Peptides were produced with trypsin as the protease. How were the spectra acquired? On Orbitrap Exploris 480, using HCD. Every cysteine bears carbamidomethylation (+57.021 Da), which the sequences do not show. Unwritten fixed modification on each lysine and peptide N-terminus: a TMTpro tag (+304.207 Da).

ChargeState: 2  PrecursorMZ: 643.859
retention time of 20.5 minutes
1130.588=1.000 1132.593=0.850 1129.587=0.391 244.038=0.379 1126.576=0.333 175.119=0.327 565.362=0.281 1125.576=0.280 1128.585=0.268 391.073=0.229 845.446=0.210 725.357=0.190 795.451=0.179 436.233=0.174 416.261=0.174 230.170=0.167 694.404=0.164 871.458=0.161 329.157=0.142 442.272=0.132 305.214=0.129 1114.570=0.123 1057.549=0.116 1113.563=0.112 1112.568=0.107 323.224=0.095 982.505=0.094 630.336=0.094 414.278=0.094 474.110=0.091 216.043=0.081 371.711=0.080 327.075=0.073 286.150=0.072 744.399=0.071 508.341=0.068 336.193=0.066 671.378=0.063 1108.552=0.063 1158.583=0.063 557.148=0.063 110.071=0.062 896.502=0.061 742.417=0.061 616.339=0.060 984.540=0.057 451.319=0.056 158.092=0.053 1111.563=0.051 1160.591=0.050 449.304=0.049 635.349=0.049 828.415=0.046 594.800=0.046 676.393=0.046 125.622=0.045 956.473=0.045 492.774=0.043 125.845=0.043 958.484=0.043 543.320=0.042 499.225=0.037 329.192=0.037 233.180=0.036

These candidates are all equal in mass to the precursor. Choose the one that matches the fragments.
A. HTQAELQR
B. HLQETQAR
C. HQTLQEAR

A, which is HTQAELQR. For the b and y ions, the match counts are 14 for A, 3 for B and 5 for C.

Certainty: 0.99
Identified fragments:
* 110.071 = imm H
* 158.092 = y1-17
* 175.119 = y1
* 286.150 = y2-17
* 305.214 = whole tag
* 371.711 = b4^2
* 414.278 = a1
* 416.261 = y3
* 436.233 = b5^2
* 442.272 = b1
* 492.774 = b6^2
* 543.320 = b2
* 616.339 = y5
* 635.349 = parent-17^2
* 671.378 = b3
* 742.417 = b4
* 744.399 = y6
* 828.415 = y7-17
* 845.446 = y7
* 871.458 = b5
* 984.540 = b6